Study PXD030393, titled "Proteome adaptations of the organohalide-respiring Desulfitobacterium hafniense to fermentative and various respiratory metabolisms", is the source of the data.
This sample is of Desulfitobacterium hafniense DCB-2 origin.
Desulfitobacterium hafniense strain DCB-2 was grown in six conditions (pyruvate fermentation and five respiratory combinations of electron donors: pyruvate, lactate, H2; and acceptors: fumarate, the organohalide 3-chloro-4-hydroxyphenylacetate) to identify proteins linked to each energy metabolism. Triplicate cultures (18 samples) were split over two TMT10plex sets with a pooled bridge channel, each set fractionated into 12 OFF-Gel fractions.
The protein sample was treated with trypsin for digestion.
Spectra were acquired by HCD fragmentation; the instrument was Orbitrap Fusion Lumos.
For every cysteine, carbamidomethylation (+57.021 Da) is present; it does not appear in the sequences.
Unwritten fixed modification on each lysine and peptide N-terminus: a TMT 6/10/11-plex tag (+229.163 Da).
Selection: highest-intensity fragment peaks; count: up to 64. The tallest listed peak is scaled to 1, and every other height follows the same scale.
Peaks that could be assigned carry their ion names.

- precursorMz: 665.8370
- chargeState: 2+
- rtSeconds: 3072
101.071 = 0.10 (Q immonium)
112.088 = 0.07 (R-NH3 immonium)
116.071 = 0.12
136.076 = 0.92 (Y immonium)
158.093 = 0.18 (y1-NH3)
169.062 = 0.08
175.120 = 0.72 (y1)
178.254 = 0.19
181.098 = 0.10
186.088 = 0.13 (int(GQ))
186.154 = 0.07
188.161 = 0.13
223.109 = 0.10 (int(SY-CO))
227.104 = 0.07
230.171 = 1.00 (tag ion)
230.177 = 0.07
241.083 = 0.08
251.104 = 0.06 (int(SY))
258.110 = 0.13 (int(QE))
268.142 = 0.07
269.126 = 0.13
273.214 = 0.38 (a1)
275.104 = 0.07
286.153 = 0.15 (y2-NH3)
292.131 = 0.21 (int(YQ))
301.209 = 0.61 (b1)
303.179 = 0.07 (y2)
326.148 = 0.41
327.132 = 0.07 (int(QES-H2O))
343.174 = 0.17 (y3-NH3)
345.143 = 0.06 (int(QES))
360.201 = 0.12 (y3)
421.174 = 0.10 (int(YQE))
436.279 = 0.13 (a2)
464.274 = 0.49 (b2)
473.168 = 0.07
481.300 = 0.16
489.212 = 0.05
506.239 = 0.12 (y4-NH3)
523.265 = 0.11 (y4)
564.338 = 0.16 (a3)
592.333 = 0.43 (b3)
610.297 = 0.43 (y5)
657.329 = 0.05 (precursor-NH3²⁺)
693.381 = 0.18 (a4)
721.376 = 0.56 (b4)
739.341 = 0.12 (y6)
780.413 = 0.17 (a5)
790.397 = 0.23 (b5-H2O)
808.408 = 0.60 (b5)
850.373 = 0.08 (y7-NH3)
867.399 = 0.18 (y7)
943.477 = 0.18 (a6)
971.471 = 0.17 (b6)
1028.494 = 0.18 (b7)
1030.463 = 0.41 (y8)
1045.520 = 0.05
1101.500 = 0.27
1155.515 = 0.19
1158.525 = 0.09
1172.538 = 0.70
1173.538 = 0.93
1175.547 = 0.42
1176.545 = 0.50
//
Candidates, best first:
1. AYQESYGQR (0.99)
Formula: C55[13C]4H88N15[15N]O19
Monoisotopic mass: 1329.6516 Da
Error: +5.9 ppm
Intensity explained: 67%
Protein: Class II aldolase/adducin family protein (Dhaf_3764, B8FRM0)
Location: 203-211
Residues the ladder does not order: none